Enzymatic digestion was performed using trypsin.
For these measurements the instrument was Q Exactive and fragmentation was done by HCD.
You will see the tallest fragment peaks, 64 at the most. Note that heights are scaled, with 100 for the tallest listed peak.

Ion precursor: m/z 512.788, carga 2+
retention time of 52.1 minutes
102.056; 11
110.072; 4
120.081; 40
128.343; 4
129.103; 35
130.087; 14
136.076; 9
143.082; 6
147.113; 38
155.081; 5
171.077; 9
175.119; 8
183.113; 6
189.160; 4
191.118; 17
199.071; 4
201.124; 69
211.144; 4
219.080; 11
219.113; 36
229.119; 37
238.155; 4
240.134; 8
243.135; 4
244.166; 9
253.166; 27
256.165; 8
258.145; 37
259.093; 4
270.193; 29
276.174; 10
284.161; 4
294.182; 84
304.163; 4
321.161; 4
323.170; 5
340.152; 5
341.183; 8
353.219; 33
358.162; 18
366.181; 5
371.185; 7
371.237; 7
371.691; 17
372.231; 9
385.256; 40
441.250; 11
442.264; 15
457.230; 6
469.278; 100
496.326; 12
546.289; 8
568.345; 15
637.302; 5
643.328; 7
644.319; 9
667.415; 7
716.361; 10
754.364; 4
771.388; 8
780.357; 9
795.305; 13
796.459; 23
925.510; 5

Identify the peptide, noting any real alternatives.
VEEVVPPQK, almost certain, 99%

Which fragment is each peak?
469.278	y4
294.182	VPP internal
201.124	a2
147.113	y1
229.119	b2
258.145	y2-NH3
129.103	y1-H2O
796.459	y7
358.162	b3
568.345	y5
130.087	y1-NH3
102.056	imm. E
667.415	y6
457.230	b4
340.152	b3-H2O
323.170	PPQ internal

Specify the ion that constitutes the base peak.
m/z 469.278 = y4; the last 4 residues (PPQK), charge 1+.

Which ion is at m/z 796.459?
The peak at m/z 796.459 is assigned to y7, which represents the last 7 residues (EVVPPQK), charge 1+.

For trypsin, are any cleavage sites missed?
The peptide contains none.

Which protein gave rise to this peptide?
Zinc finger protein 346 (ZNF346, A0A8V0Y5K8, Gallus gallus), residues 135 to 143.